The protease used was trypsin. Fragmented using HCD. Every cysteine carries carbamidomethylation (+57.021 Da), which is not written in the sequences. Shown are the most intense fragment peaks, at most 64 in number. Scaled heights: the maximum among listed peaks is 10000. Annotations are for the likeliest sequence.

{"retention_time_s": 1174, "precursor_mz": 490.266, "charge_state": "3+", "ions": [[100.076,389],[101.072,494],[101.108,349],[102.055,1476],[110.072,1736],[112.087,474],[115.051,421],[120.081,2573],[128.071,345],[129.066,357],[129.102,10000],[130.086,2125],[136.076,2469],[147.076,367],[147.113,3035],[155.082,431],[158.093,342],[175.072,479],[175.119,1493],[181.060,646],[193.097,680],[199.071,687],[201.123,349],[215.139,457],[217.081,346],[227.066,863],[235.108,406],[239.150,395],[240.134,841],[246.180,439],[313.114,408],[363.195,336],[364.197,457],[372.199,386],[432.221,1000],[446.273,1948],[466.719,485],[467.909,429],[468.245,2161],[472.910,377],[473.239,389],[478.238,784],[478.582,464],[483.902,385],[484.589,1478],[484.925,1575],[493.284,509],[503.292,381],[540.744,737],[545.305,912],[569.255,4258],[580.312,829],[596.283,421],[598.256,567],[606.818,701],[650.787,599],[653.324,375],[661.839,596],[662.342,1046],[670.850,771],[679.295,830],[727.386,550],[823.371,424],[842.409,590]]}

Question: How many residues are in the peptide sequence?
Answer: It has 12 residues.

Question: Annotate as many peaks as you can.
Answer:
| m/z | ion |
|---|---|
| 101.072 | Q immonium |
| 101.108 | a1 |
| 102.055 | E immonium |
| 120.081 | b2-H2O^2+ |
| 129.102 | y1-H2O |
| 130.086 | y1-NH3 |
| 147.113 | y1 |
| 239.150 | b2-H2O |
| 240.134 | b2-NH3 |
| 363.195 | b6-NH3^2+ |
| 364.197 | y6^2+ |
| 484.589 | precursor-NH3^3+ |
| 484.925 | precursor-NH3^3+ isotope |
| 493.284 | y4 |
| 580.312 | y5 |
| 606.818 | y10^2+ |
| 653.324 | b11-NH3^2+ |
| 661.839 | b11^2+ |
| 662.342 | y11-NH3^2+ |
| 670.850 | y11^2+ |
| 727.386 | y6 |
| 842.409 | y7 |

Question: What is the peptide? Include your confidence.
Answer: KQLEKDFSSMKK
ID confidence: secure